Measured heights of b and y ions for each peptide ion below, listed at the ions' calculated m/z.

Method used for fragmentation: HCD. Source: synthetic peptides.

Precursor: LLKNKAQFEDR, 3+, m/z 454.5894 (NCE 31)
175.119[10] (y1)
227.175[9] (b2)
290.146[9] (y2)
419.188[6] (y3)
447.227[5] (y7²⁺)
504.249[28] (y8²⁺)
566.257[15] (y4)
568.296[100] (y9²⁺)
624.838[41] (y10²⁺)
694.315[11] (y5)
765.353[16] (y6)
893.448[7] (y7)
1007.490[10] (y8)

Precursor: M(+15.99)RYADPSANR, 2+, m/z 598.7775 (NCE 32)
175.119[5] (y1)
544.284[100] (y5)
653.271[46] (b5)
659.311[2] (y6)
730.348[2] (y7)
893.411[5] (y8)
908.393[1] (b8)
1022.436[1] (b9)

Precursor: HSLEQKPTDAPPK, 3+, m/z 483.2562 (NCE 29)
147.113[10] (y1)
171.113[3] (y3²⁺)
225.098[28] (b2)
244.166[28] (y2)
338.182[12] (b3)
341.218[54] (y3)
362.193[2] (b6²⁺)
363.195[49] (y7²⁺)
410.719[6] (b7²⁺)
412.255[40] (y4)
461.243[2] (b8²⁺)
467.225[33] (b4)
518.757[21] (b9²⁺)
527.282[11] (y5)
554.275[50] (b10²⁺)
595.283[44] (b5)
602.801[7] (b11²⁺)
612.335[8] (y11²⁺)
628.330[22] (y6)
651.328[3] (b12²⁺)
655.851[18] (y12²⁺)
723.378[15] (b6)
725.383[100] (y7)
853.478[2] (y8)